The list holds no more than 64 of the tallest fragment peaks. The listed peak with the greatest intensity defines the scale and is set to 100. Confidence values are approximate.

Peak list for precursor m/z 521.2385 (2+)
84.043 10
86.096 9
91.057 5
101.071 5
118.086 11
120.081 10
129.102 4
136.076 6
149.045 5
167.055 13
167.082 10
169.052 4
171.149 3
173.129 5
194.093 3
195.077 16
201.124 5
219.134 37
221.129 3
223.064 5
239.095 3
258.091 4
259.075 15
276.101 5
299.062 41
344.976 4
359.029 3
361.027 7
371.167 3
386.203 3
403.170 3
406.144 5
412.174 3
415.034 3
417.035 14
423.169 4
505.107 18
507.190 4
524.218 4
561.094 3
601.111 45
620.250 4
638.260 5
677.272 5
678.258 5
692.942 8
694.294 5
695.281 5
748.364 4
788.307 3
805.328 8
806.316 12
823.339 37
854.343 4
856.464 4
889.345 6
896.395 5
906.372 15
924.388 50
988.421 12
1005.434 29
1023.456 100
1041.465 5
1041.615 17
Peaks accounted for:
118.09,y1+ +V
219.13,y2+ +T
276.10,b2+ +QM[Oxidation]
423.17,b3+ +F
524.22,b4+ +T
638.26,b5+ +N
695.28,b6+ +G
823.34,b7+ +Q
924.39,b8+ +T
201.12,y2-H2O+
386.20,y4-H2O+
748.36,y7-H2O+
258.09,b2-H2O+
259.08,b2-NH3+
406.14,b3-NH3+
507.19,b4-NH3+
620.25,b5-H2O+
677.27,b6-H2O+
678.26,b6-NH3+
805.33,b7-H2O+
806.32,b7-NH3+
906.37,b8-H2O+
101.07,a1+
896.40,a8+
1041.47,precursor+
84.04,Imm-Q-NH3
120.08,Imm-F
Proposed peptides:
  QM[Oxidation]FTNGQTV - 99%
Chemical formula: C43H68N12O16S
Calculated monoisotopic mass: 1040.4597 Da
Precursor mass error: +2.6 ppm
Matched intensity: 40%
Bonds covered: 7 of 8
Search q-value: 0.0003
From protein: DNA-directed RNA polymerase I subunit RPA1 (POLR1A, O95602)
Position in protein: 318-326
Organism: Homo sapiens
Neutral mass: 1040.462 Da

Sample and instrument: Sample organism: Homo sapiens. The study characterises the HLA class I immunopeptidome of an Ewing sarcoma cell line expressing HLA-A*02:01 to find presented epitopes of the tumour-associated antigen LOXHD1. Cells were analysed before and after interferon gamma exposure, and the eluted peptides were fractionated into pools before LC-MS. HLA-I complexes from SK-N-MC/HLA-A*02:01 cells were immunoprecipitated (bb7.2 then w6/32) and acid-eluted. Peptides were fractionated on monolithic C18 RP-HPLC into pools, then analysed label-free on an Orbitrap Fusion. Recorded for this sample: run type: fraction series; strain: SK-N-MC expressing HLA-A*02:01; material: cells; health: Ewing sarcoma; treatment: untreated; extract: HLA class I peptides (bb7.2 immunoprecipitation); fraction: 5. Keep in mind that nobody digested this sample with a protease before measuring it. Measured on Orbitrap Fusion.